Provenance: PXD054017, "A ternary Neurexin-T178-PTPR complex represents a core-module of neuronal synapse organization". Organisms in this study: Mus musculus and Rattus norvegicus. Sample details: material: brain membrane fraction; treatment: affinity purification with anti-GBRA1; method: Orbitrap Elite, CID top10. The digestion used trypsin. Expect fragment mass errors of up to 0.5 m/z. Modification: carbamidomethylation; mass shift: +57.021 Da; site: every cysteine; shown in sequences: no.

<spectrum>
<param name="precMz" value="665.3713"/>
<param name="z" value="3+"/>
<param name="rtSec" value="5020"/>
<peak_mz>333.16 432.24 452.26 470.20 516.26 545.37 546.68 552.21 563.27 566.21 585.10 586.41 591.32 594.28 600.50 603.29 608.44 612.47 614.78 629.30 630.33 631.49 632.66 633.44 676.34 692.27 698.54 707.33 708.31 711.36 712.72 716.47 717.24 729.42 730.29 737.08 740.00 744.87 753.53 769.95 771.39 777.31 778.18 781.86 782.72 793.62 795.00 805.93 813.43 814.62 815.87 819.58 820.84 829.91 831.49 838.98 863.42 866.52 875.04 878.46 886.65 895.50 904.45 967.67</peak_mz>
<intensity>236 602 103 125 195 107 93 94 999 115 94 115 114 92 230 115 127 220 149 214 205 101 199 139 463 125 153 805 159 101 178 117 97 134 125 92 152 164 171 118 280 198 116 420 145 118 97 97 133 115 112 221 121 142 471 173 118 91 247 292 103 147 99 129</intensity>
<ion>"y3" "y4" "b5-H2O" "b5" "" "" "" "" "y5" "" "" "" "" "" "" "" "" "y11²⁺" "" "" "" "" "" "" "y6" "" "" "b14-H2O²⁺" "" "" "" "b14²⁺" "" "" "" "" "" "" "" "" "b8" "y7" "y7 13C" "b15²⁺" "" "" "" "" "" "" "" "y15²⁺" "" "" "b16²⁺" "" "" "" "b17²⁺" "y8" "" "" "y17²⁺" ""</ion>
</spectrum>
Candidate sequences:
#1 VSLGITTVLTMTTLMVSAR 0.99
Monoisotopic mass: 1993.0952 Da
Mass error: -1.6 ppm
Share of listed intensity explained: 50%
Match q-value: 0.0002
Neutral mass: 1993.092 Da
Order not shown by the fragments: V1-S2, L3-G4, T6-V8, L9-M11, A18-R19